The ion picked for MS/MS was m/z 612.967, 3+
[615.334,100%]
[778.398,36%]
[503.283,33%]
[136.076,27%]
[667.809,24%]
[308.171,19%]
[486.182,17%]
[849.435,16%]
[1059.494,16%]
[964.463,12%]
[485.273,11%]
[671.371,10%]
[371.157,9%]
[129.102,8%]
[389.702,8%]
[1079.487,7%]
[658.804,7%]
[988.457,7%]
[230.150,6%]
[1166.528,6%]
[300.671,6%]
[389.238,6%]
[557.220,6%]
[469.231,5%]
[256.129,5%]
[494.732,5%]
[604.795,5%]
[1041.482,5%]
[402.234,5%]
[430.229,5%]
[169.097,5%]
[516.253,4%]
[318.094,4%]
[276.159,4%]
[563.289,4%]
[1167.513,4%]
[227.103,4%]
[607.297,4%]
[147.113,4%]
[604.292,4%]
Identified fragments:
147.113	y1 +K
276.159	y2 +E
389.238	y3 +I
615.334	y5 +PE
308.171	y5^2
778.398	y6 +Y
389.702	y6^2
849.435	y7 +A
964.463	y8 +D
1079.487	y9 +D
1166.528	y10 +S
667.809	y12^2 +PA
230.150	b2 +TK
503.283	b5 +SSV
300.671	b6^2 +P
671.371	b7 +A
988.457	b10 +SDD
494.732	b10^2
1059.494	b11 +A
129.102	y1-18
658.804	y12-18^2
485.273	b5-18
1041.482	b11-18
607.297	prec-17^3
169.097	int PA
227.103	int PE
256.129	int PAS
318.094	int SDD
371.157	int PASD
402.234	int KSSV
469.231	int PEIE
486.182	int PASDD
557.220	int PASDDA
136.076	Imm-Y
Leading candidate: TKSSVPASDDAYPEIEK
ID confidence: high, 99%
Modified residues: none
Elemental formula: C79H125N19O31
Matched intensity: 95%
Bond coverage: 12 of 16
Precursor neutral mass: 1835.879 Da
Order not shown by the fragments: T1-K2, S3-V5, P13-E14

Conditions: Conditions of this sample: run type: standard. How were the ions fragmented? By HCD. Sample: chemically synthesised peptides.